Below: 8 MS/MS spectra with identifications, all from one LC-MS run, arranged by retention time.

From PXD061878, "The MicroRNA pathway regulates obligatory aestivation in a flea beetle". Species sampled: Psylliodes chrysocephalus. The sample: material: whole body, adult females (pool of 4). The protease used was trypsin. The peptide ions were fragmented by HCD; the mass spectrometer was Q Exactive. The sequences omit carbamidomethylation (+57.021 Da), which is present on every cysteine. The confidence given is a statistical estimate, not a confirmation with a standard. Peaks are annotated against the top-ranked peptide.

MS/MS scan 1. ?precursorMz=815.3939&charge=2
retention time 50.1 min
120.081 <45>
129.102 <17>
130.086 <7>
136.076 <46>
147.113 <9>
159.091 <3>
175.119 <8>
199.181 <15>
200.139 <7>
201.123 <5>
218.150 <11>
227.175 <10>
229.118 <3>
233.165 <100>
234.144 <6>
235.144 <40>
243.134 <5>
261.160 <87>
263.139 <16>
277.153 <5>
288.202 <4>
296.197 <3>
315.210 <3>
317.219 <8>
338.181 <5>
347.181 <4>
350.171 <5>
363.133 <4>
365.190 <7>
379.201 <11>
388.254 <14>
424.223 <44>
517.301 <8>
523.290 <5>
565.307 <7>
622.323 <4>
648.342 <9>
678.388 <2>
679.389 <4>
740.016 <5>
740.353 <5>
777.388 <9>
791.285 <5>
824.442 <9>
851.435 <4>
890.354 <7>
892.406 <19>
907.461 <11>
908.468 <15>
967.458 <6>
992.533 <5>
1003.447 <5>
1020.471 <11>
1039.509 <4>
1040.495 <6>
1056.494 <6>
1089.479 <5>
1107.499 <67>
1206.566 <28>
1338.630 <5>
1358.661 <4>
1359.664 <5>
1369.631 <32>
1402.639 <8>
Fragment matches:
147.113,y1 +K
218.150,y2 +A
317.219,y3 +V
388.254,y4 +A
517.301,y5 +E
648.342,y6 +M
777.388,y7 +E
892.406,y8 +D
1020.471,y9 +Q
1107.499,y10 +S
1206.566,y11 +V
1369.631,y12 +Y
261.160,b2 +FI
424.223,b3 +Y
523.290,b4 +V
129.102,y1-H2O
130.086,y1-NH3
200.139,y2-H2O
201.123,y2-NH3
1003.447,y9-NH3
1089.479,y10-H2O
233.165,a2
235.144,internal YV-CO
263.139,internal YV
277.153,internal IY
350.171,internal YVS
120.081,F immonium
136.076,Y immonium
Match: FIYVSQDEMEAVAK
Certainty: 0.99
Could also be: none in contention
Mods: none
Intensity explained: 75%
Protein: DDRGK domain-containing protein 1 (PSYICH_LOCUS14686, A0A9P0DDG9)
Residues the ladder does not order: F1-I2

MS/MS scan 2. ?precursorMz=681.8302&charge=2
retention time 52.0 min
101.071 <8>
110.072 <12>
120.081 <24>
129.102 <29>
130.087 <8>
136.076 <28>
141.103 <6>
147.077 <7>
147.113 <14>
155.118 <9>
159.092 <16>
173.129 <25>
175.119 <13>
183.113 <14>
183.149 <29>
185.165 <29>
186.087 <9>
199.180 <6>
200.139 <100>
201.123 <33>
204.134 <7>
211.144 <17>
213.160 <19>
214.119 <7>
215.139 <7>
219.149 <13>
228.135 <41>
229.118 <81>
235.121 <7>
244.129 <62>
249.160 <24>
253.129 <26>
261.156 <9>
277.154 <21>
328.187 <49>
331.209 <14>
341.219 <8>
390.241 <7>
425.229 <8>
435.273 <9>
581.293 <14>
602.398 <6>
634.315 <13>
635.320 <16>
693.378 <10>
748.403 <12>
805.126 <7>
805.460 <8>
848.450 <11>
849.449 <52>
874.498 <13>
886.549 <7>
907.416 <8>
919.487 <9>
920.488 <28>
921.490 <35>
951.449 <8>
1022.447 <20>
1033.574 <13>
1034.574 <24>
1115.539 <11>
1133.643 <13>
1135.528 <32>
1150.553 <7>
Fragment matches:
147.113,y1 +K
261.156,y2 +N
907.416,y8
1022.447,y9 +D
1135.528,y10 +I
228.135,b2 +NI
341.219,b3 +I
129.102,y1-H2O
130.087,y1-NH3
244.129,y2-NH3
200.139,a2
Match: NIIDDTEGMLNK
Certainty: 0.90
Could also be: none in contention
Mods: none
Intensity explained: 27%
Protein: Uncharacterized protein (PSYICH_LOCUS11264, A0A9P0D387)
Residues the ladder does not order: N1-I2, D5-L10

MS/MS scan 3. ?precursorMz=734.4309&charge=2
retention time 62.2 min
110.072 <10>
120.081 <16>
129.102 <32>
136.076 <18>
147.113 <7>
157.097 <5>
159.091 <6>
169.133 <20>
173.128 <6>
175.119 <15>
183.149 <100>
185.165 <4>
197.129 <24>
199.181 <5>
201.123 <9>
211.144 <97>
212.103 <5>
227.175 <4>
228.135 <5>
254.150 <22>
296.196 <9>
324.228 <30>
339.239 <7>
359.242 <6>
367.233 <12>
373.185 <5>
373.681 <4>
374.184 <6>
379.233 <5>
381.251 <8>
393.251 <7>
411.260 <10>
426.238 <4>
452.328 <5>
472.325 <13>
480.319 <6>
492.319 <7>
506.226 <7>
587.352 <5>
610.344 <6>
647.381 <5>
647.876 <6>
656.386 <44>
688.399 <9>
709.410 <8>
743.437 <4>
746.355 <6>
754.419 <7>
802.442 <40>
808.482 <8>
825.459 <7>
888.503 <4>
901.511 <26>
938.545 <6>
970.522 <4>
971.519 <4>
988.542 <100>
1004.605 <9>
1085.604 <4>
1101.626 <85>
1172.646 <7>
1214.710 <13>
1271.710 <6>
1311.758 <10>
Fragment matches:
175.119,y1 +R
359.242,y3 +AL
472.325,y4 +I
587.352,y5 +D
688.399,y6 +T
802.442,y7 +N
901.511,y8 +V
988.542,y9 +S
1101.626,y10 +I
1214.710,y11 +I
1311.758,y12 +P
656.386,y12^2+
157.097,b2 +GV
254.150,b3 +P
367.233,b4 +I
480.319,b5 +I
971.519,y9-NH3
647.381,y12-H2O^2+
647.876,y12-NH3^2+
129.102,a2
339.239,a4
169.133,internal VP-CO
173.128,internal IS-CO
183.149,internal PI-CO
197.129,internal VP
199.181,internal II-CO
201.123,internal IS
211.144,internal PI
227.175,internal II
324.228,internal PII
411.260,internal PIIS
Match: GVPIISVNTDIALR
Certainty: 0.99
Could also be: none in contention
Mods: none
Intensity explained: 78%
Protein: Glucose-methanol-choline oxidoreductase N-terminal domain-containing protein (PSYICH_LOCUS15118, A0A9P0DB47)
Residues the ladder does not order: G1-V2, A12-L13

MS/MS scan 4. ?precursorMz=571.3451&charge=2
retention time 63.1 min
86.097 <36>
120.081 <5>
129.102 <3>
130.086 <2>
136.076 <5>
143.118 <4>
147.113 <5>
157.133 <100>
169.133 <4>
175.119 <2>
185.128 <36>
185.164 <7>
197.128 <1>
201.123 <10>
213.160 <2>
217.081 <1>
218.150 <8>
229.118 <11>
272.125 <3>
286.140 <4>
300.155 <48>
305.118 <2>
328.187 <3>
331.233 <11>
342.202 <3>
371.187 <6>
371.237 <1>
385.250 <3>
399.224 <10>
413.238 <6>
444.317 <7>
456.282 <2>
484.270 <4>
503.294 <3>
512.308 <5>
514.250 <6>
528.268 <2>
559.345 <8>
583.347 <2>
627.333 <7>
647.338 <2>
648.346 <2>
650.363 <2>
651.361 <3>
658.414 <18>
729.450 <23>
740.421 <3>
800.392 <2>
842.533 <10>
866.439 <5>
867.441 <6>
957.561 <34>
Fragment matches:
147.113,y1 +K
218.150,y2 +A
331.233,y3 +I
444.317,y4 +I
559.345,y5 +D
213.160,b2 +LV
512.308,b5 +VEA
583.347,b6 +A
129.102,y1-H2O
130.086,y1-NH3
201.123,y2-NH3
185.164,a2
272.125,internal EAA
300.155,internal VEA
328.187,internal VVE
342.202,internal DII
399.224,internal VVEA
413.238,internal ADII
86.097,L/I immonium
Match: LVVEAADIIAK
Certainty: 0.99
Could also be: none in contention
Mods: none
Intensity explained: 36%
Protein: Uncharacterized protein (PSYICH_LOCUS832, A0A9P0CFA8)
Residues the ladder does not order: L1-V2, V3-A5

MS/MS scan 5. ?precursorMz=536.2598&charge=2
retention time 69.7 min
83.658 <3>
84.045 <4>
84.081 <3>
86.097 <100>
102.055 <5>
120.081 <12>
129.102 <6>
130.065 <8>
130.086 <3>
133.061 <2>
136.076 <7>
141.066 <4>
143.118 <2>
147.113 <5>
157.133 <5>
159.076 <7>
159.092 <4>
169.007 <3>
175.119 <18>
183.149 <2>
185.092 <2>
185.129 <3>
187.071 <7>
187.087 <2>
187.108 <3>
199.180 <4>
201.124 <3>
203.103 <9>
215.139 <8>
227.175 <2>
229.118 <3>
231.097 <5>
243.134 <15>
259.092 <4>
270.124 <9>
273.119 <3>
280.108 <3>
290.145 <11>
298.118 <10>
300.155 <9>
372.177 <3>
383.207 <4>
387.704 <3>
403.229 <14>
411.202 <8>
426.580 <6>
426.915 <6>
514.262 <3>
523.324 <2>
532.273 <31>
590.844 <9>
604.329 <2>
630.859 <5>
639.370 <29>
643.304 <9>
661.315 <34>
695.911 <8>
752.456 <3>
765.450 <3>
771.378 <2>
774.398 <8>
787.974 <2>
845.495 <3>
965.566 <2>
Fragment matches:
175.119,y1 +R
290.145,y2 +D
403.229,y3 +I
532.273,y4 +E
661.315,y5 +E
774.398,y6 +L
387.704,y6^2+
298.118,b2 +[-17.0265]-QW
411.202,b3 +L
273.119,y2-NH3
514.262,y4-H2O
643.304,y5-H2O
280.108,b2-H2O
84.045,a1
270.124,a2
383.207,a3
201.124,internal ID-CO
215.139,internal LE-CO
229.118,internal ID
231.097,internal EE-CO
243.134,internal LE
259.092,internal EE
372.177,internal LEE
86.097,L/I immonium
102.055,E immonium
159.092,W immonium
Match: [-17.0265]-QWLEEIDR
Certainty: 0.99
Could also be: none in contention
Mods: cyclisation to pyroglutamate on the N-terminus
Intensity explained: 62%
Protein: Ras-related protein Rab-1A (PSYICH_LOCUS10972, A0A9P0GD10)
Residues the ladder does not order: Q1-W2

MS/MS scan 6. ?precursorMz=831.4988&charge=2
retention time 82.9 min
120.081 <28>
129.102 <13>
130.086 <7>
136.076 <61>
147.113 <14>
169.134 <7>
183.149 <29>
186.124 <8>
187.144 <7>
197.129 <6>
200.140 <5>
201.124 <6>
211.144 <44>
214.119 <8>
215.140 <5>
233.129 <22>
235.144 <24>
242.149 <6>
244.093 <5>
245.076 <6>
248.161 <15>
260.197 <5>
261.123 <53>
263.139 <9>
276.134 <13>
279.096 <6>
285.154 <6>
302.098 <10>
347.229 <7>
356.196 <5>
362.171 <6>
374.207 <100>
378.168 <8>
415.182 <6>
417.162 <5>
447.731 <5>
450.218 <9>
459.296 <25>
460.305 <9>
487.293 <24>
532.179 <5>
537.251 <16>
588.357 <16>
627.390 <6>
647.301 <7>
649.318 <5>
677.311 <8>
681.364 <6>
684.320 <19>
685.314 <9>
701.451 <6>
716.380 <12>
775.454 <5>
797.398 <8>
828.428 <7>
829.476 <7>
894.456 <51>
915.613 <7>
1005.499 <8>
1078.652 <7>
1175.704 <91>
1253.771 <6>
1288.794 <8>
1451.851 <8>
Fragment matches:
147.113,y1 +K
260.197,y2 +L
347.229,y3 +S
701.451,y6 +LQL
1078.652,y9 +YTL
1175.704,y10 +P
588.357,y10^2+
1288.794,y11 +L
1451.851,y12 +Y
211.144,b2 +LP
374.207,b3 +Y
487.293,b4 +L
129.102,y1-H2O
130.086,y1-NH3
356.196,b3-H2O
183.149,a2
459.296,a4
187.144,internal TL-CO
197.129,internal TL-H2O
201.124,internal LS
215.140,internal TL
233.129,internal PY-CO
242.149,internal LQ
261.123,internal PY
362.171,internal PYT
136.076,Y immonium
Match: LPYLPYTLLQLSLK
Certainty: 0.99
Could also be: none in contention
Mods: none
Intensity explained: 60%
Protein: PDZ domain-containing protein (PSYICH_LOCUS10371, A0A9P0D110)
Residues the ladder does not order: L1-P2, Y6-L8, L9-L11

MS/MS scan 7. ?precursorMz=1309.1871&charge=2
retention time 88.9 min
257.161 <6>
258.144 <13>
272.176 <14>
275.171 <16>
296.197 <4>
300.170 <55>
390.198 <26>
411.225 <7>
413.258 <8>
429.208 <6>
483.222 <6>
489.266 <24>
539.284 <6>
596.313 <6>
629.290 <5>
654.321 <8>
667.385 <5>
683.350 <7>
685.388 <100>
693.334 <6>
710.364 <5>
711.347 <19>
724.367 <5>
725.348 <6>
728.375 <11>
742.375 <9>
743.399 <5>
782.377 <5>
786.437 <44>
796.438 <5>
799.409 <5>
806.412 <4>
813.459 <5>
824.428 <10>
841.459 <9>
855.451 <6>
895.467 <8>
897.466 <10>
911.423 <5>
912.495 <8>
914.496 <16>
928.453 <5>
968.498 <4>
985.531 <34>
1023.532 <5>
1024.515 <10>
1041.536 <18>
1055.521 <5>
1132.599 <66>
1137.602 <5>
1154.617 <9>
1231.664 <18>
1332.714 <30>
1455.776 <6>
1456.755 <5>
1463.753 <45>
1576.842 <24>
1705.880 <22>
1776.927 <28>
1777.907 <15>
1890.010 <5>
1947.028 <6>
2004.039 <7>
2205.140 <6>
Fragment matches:
275.171,y2 +QK
390.198,y3 +D
489.266,y4 +V
685.388,y6 +PV
786.437,y7 +T
914.496,y8 +Q
985.531,y9 +A
1132.599,y10 +F
1231.664,y11 +V
1332.714,y12 +T
1463.753,y13 +M
1576.842,y14 +I
1705.880,y15 +E
1776.927,y16 +A
1890.010,y17 +L
1947.028,y18 +G
2004.039,y19 +G
2205.140,y21 +SN
300.170,b2 +IW
413.258,b3 +I
728.375,b7
841.459,b8 +L
912.495,b9 +A
1041.536,b10 +E
1154.617,b11 +I
257.161,y2-H2O
258.144,y2-NH3
897.466,y8-NH3
968.498,y9-NH3
596.313,b5-H2O
654.321,b6-NH3
710.364,b7-H2O
711.347,b7-NH3
824.428,b8-NH3
895.467,b9-NH3
1023.532,b10-H2O
1024.515,b10-NH3
1137.602,b11-NH3
272.176,a2
813.459,a8
296.197,internal PVV
411.225,internal PVVD
539.284,internal PVVDQ
Match: IWISNGGLAEIMTVFAQTPVVDQK
Certainty: 0.99
Could also be: none in contention
Mods: none
Intensity explained: 86%
Protein: Very long-chain specific acyl-CoA dehydrogenase, mitochondrial (PSYICH_LOCUS4411, A0A9P0CMP5)
Residues the ladder does not order: I1-W2, S4-N5, P19-V20, Q23-K24

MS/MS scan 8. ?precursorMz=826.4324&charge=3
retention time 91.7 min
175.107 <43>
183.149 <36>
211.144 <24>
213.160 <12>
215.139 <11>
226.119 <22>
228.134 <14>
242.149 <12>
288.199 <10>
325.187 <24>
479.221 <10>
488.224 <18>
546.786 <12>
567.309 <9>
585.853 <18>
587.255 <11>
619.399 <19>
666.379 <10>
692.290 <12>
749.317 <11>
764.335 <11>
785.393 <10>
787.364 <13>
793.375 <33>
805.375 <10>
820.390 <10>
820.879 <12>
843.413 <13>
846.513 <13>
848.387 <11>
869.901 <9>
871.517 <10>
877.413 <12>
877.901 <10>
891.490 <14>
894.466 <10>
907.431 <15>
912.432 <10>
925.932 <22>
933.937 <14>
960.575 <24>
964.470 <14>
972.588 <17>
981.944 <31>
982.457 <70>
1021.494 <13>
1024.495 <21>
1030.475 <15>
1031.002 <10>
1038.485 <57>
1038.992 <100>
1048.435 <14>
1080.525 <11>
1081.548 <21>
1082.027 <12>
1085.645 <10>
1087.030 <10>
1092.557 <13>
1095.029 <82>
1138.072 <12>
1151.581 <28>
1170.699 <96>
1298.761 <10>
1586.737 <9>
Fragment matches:
288.199,y2 +IR
619.399,y5 +FAL
846.513,y7 +NI
960.575,y8 +N
1170.699,y10 +PL
585.853,y10^2+
1298.761,y11 +Q
692.290,b6
805.375,b7 +I
587.255,b5-H2O
787.364,b7-H2O
1048.435,b9-H2O
Match: DPQTYSICTLQPLNNIFALIR
Certainty: 0.90
Could also be: none in contention
Mods: only the fixed ones
Intensity explained: 19%
Protein: J domain-containing protein (PSYICH_LOCUS14478, A0A9P0DA17)
Residues the ladder does not order: D1-S6, C8-L10, P12-L13, N15-I16, F17-L19, I20-R21